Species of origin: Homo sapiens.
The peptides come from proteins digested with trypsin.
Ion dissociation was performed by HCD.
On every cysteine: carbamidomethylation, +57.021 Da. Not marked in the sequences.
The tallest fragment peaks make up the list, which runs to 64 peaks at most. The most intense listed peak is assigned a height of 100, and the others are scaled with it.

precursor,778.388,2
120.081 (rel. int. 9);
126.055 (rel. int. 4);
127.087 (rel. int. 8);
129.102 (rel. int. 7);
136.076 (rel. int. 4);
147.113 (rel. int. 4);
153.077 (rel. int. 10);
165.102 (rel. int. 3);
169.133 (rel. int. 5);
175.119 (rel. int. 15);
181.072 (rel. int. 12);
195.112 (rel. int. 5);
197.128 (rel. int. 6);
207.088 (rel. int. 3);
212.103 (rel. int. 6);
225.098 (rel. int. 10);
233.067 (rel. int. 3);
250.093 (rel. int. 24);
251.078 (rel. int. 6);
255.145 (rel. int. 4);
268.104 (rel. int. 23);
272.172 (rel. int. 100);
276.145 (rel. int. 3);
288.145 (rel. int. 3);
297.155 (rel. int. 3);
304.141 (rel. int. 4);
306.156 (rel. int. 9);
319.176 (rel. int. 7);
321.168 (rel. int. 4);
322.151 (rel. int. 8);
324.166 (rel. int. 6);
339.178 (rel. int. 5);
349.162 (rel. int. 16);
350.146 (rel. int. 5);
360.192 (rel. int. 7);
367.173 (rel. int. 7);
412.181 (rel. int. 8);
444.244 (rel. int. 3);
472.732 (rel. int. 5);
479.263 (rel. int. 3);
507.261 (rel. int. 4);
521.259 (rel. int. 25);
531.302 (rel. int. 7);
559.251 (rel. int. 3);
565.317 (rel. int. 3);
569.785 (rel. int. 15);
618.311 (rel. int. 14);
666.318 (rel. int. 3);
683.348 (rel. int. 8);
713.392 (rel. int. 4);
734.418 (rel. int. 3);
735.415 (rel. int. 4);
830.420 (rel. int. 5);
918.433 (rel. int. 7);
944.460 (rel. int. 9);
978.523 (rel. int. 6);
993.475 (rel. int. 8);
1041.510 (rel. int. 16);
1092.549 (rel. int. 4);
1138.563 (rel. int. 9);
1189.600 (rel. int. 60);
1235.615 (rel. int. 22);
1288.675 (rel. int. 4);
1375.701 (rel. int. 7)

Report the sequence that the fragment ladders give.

Precursor (2+) at m/z 778.388: neutral mass 1554.761 Da.

y-ion ladder, read starting at the C-terminus, from H2O plus a proton (19.018):
y1 175.119: +156.101 = R
y2 272.172: +97.053 = P
y 683.348: +411.176 = a stretch that the mass alone does not identify
y 830.420: +147.072 = F
y 993.475: +163.055 = Y
y 1092.549: +99.074 = V
y 1189.600: +97.051 = P
y 1288.675: +99.075 = V
y 1375.701: +87.026 = S
Going from the last y ion to the whole peptide (MH+): 180.07 = H with the terminal +43.01

In the b series, reading runs from the N-terminus and begins at a proton (1.007):
b1 181.072: +180.065 = H with the terminal +43.01
b2 268.104: +87.032 = S
b3 367.173: +99.069 = V
b 1041.510: +674.337 = a stretch that the mass alone does not identify

From b 1041.510, y 683.348 and the neutral mass: 168.08 = tentatively A + P, order unknown
From b 1041.510, y 272.172 and the neutral mass: 243.09 = tentatively D + Q, or E + N, or G + W, order unknown

So far the sequence reads (+43.01)-HSVPVYF(168.08 Da)(243.09 Da)PR, with masses in place of the unread parts.

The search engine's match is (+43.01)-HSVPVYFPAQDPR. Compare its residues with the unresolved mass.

168.08 = PA (calculated 168.090)
243.09 = QD (calculated 243.086)
Its calculated mass is 1554.758 Da, and the precursor gives 1554.761.

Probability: 99%
Interpreted peaks:
| m/z | ion |
|---|---|
| 175.119 | y1 |
| 272.172 | y2 |
| 683.348 | y6 |
| 830.420 | y7 |
| 993.475 | y8 |
| 1092.549 | y9 |
| 1189.600 | y10 |
| 1288.675 | y11 |
| 1375.701 | y12 |
| 181.072 | b1 |
| 268.104 | b2 |
| 367.173 | b3 |
| 1041.510 | b9 |
| 521.259 | b9²⁺ |
| 255.145 | y2-NH3 |
| 666.318 | y6-NH3 |
| 250.093 | b2-H2O |
| 349.162 | b3-H2O |
| 153.077 | a1 |
| 339.178 | a3 |
| 169.133 | internal VP-CO |
| 197.128 | internal VP |
| 297.155 | internal PAQ |
| 360.192 | internal PVY |
| 412.181 | internal PAQD |
| 507.261 | internal PVYF |
| 120.081 | Imm-F |
| 136.076 | Imm-Y |